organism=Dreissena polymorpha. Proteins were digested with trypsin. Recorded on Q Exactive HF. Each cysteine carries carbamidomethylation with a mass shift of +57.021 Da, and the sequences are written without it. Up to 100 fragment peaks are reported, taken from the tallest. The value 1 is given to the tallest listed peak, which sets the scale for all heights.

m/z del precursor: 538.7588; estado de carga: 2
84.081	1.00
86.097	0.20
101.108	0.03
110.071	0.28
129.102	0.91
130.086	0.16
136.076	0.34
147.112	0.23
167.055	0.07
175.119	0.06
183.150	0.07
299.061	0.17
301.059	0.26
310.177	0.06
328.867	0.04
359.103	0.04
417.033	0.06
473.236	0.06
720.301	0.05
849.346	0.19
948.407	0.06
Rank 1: KVESCYYK [99%]
Error: +2.1 ppm | Intensity explained: 72% | Backbone bonds with an ion: 6 of 7 | Species: Dreissena polymorpha | Precursor neutral mass: 1075.503 Da | Stretches of unproven order: S4-C5
Matched peaks: {"84.081": "Imm-K-NH3", "129.102": "y1-H2O", "136.076": "Imm-Y", "147.112": "y1", "849.346": "y6", "130.086": "y1-NH3", "310.177": "y2", "473.236": "y3", "948.407": "y7", "720.301": "y5", "101.108": "a1"}